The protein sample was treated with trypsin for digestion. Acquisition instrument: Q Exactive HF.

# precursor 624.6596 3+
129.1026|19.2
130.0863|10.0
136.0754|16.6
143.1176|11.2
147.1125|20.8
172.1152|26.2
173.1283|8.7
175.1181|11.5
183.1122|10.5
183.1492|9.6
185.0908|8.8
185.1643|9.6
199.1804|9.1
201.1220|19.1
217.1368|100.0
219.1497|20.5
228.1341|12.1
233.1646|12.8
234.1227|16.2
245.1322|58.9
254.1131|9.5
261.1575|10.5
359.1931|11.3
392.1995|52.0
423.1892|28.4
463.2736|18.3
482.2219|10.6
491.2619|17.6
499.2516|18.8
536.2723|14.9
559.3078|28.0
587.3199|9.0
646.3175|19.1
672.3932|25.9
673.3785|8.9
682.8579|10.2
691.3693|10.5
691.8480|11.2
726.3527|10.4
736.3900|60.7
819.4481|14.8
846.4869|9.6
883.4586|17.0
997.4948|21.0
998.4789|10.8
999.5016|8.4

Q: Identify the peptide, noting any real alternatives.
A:
1. MIFVPSSLNFLSLM(+15.99)EK (prob. 0.99)

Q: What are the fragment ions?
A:
129.1026 → y1-H2O
130.0863 → y1-NH3
147.1125 → y1
173.1283 → int(SL-CO)
183.1122 → int(SL-H2O)
185.0908 → int(PS)
201.1220 → int(SL)
217.1368 → a2
228.1341 → int(LN)
233.1646 → int(IF-CO)
245.1322 → b2
261.1575 → int(IF)
359.1931 → y3-CH4SO
392.1995 → b3
423.1892 → y3
463.2736 → a4
491.2619 → b4
499.2516 → y8^2+
536.2723 → y4
559.3078 → y5-CH4SO
646.3175 → int(PSSLNF)
672.3932 → y6-CH4SO
736.3900 → y6
883.4586 → y7
997.4948 → y8

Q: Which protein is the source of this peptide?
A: Estradiol 17-beta-dehydrogenase 11 (HSD17B11, Q2KIS5), residues 272 to 287.